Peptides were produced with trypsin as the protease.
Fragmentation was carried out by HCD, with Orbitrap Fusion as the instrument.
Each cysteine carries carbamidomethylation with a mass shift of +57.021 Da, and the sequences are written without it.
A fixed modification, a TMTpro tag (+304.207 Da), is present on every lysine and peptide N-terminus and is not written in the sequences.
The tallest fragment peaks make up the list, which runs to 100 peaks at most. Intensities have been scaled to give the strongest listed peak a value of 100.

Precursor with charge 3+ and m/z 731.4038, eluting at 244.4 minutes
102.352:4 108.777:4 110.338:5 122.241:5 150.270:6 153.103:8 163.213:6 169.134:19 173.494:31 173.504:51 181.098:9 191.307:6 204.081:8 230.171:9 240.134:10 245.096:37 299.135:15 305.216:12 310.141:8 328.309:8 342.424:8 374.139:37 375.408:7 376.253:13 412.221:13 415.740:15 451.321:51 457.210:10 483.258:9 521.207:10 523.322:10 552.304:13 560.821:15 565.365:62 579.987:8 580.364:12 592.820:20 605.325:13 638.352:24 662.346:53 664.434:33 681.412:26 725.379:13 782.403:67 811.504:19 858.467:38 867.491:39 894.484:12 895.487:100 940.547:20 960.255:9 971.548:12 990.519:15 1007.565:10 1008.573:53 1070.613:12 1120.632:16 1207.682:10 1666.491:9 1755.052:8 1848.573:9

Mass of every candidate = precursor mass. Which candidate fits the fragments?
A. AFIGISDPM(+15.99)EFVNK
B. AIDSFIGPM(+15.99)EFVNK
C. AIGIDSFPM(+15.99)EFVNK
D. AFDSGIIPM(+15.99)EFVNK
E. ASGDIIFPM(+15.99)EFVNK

Answer: D

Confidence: very high
Ion assignments: 451.321 = y1 +K; 565.365 = y2 +N; 664.434 = y3 +V; 811.504 = y4 +F; 940.547 = y5 +E; 592.820 = y7²⁺ +PM(+15.99); 376.253 = b1 +A; 523.322 = b2 +F; 638.352 = b3 +D; 725.379 = b4 +S; 782.403 = b5 +G; 895.487 = b6 +I; 1008.573 = b7 +I; 1120.632 = y7-CH4SO; 560.821 = y7-CH4SO²⁺; 867.491 = a6; 245.096 = internal PM(+15.99); 374.139 = internal PM(+15.99)E; 521.207 = internal PM(+15.99)EF; 305.216 = intact tag